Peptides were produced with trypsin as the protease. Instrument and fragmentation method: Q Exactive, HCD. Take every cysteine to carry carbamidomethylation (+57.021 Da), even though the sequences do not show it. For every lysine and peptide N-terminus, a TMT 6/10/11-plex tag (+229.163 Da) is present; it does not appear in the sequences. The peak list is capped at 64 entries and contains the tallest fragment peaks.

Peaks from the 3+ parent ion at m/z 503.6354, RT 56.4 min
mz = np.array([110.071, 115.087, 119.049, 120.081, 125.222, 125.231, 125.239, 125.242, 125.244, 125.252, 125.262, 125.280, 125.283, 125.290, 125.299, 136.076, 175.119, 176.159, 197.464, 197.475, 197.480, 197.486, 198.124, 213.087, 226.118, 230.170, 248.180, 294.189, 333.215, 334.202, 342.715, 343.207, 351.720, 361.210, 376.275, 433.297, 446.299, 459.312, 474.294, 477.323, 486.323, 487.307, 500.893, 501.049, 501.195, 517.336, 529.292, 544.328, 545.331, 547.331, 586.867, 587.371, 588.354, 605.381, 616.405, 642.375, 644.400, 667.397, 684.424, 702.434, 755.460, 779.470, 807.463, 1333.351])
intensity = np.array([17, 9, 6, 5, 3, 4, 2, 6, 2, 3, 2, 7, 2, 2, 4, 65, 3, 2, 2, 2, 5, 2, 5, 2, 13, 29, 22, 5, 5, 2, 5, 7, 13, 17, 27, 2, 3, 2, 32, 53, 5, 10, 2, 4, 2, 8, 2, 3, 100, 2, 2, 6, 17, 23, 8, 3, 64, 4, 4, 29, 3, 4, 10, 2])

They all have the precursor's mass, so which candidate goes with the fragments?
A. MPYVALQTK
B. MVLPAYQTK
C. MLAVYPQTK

Pick C, MLAVYPQTK. Count of matched b and y ions: 4 for A, 4 for B and 10 for C.

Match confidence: secure
Explained peaks: 136.076 -> immonium Y; 198.124 -> internal PQ-CO; 226.118 -> internal PQ; 230.170 -> cleaved tag; 294.189 -> y3-H2O++; 333.215 -> a1; 342.715 -> y4-H2O++; 343.207 -> y4-NH3++; 351.720 -> y4++; 361.210 -> b1; 376.275 -> y1; 446.299 -> a2; 459.312 -> y2-H2O; 474.294 -> b2; 477.323 -> y2; 517.336 -> a3; 545.331 -> b3; 587.371 -> y3-H2O; 588.354 -> y3-NH3; 605.381 -> y3; 616.405 -> a4; 644.400 -> b4; 684.424 -> y4-H2O; 702.434 -> y4; 779.470 -> a5; 807.463 -> b5